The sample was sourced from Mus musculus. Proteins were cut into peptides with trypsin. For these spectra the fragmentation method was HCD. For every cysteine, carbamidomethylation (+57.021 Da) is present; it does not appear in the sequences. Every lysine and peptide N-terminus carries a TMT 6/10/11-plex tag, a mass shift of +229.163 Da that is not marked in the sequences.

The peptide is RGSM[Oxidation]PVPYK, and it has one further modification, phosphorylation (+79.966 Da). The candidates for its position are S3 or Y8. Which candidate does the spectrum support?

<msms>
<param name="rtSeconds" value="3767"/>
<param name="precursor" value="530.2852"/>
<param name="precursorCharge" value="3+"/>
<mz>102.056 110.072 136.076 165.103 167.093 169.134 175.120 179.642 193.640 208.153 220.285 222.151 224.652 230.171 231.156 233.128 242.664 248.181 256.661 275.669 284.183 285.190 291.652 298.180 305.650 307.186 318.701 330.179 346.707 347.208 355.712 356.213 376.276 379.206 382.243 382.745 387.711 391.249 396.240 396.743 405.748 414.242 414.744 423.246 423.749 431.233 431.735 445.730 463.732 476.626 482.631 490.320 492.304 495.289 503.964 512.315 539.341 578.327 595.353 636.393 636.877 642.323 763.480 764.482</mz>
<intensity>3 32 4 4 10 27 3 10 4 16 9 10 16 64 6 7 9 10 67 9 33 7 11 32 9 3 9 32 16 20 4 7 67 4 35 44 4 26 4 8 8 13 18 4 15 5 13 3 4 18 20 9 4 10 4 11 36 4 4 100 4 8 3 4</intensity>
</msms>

The location is S3: RGS[Phospho]M[Oxidation]PVPYK. Take b3(2+) at 305.650, y2 at 539.341 and y3 at 636.393: this evidence fits S3 and not Y8.

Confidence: 99%
Peaks accounted for: imm(Y) at 136.076, b1(2+) at 193.640, b2(2+) at 222.151, intact tag at 230.171, b3-H3PO4(2+) at 256.661, b3(2+) at 305.650, y3(2+) at 318.701, b4-H3PO4(2+) at 330.179, y1 at 376.276, b3-H3PO4 at 512.315, y2 at 539.341, y3 at 636.393